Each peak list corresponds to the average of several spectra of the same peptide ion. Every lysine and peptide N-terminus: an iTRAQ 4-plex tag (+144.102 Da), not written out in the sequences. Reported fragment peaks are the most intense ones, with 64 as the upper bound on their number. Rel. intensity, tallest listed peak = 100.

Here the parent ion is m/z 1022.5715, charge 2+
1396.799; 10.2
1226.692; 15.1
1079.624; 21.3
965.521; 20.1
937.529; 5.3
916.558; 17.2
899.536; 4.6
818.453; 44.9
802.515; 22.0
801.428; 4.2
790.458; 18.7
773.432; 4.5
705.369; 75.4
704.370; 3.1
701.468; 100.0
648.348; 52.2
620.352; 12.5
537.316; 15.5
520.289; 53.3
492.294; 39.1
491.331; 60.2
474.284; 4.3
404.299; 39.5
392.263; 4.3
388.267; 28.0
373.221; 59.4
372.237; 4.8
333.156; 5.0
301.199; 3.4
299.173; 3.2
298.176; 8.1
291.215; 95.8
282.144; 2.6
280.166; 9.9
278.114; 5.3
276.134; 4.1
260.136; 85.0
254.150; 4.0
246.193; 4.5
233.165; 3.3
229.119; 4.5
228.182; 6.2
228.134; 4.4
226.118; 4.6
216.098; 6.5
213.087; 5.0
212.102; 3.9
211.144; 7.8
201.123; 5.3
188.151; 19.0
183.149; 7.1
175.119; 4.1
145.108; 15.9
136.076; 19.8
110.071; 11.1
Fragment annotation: 291.215 y1 +K | 404.299 y2 +I | 491.331 y3 +S | 701.468 y5 +PL | 802.515 y6 +T | 916.558 y7 +N | 1079.624 y8 +Y | 1226.692 y9 +F | 1396.799 y11 +GL | 260.136 b1 +D | 373.221 b2 +I | 520.289 b3 +F | 648.348 b4 +Q | 705.369 b5 +G | 818.453 b6 +L | 965.521 b7 +F | 899.536 y7-NH3 | 801.428 b6-NH3 | 492.294 a3 | 620.352 a4 | 790.458 a6 | 937.529 a7 | 183.149 int PL-CO | 201.123 int LS | 211.144 int PL | 216.098 int NT | 276.134 int FQ | 278.114 int YN | 280.166 int PLS-H2O | 298.176 int PLS | 299.173 int QGL | 333.156 int FQG | 136.076 immonium Y | 145.108 intact tag
Peptide: DIFQGLFYNTPLSIK
Estimated confidence: firm, 99%
Molecular formula: C92[13C]6H150N20[15N]2O25
Explained intensity: 87%
Bond coverage: 13 of 14
Order taken from the database: P11-L12

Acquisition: Organism(s): Plasmodium falciparum. Precursors were fragmented using HCD.